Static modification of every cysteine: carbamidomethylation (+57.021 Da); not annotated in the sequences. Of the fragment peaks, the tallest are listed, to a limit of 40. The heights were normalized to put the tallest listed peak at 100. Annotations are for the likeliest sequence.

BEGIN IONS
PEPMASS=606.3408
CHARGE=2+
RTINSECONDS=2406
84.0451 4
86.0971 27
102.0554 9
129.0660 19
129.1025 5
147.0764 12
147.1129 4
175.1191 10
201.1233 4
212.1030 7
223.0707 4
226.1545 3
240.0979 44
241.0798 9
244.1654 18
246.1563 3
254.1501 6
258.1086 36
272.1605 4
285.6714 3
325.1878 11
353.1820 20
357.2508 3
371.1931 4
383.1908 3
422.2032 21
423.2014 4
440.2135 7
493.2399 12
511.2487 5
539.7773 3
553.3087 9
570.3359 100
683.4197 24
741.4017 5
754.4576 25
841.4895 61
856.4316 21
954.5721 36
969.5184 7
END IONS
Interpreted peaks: 175.1191 y1 +R, 246.1563 y2 +A, 570.3359 y5 +PLN, 285.6714 y5(2+), 683.4197 y6 +I, 754.4576 y7 +A, 841.4895 y8 +S, 954.5721 y9 +L, 258.1086 b2 +EQ, 371.1931 b3 +L, 553.3087 y5-17, 240.0979 b2-18, 241.0798 b2-17, 353.1820 b3-18, 440.2135 b4-18, 511.2487 b5-18, 102.0554 a1, 201.1233 internal LS, 254.1501 internal LSA-18, 272.1605 internal LSA, 325.1878 internal PLN, 84.0451 imm E-18, 86.0971 imm L/I
Putative peptide: EQLSAIPLNAR
Probability: 0.99
Modifications: none; Elemental formula: C52H90N16O17; Error: +0.1 ppm; Protein match: Diterpenoid dioxygenase (ditF, Q0RK23); Residues: 175-185; Organism: Frankia alni; Observed mass: 1210.667 Da; Residues whose order the peaks leave open: E1-Q2, P7-N9
Probably mixed in: RIVWADDLPK [z=2] - 147.1129 y1, 244.1654 y2, 357.2508 y3, 741.4017 b6, 856.4316 b7, 969.5184 b8

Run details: Organism(s): Frankia alni ACN14a. The sample: strain: ACN14a. The protease here was trypsin. Data were collected on Q Exactive.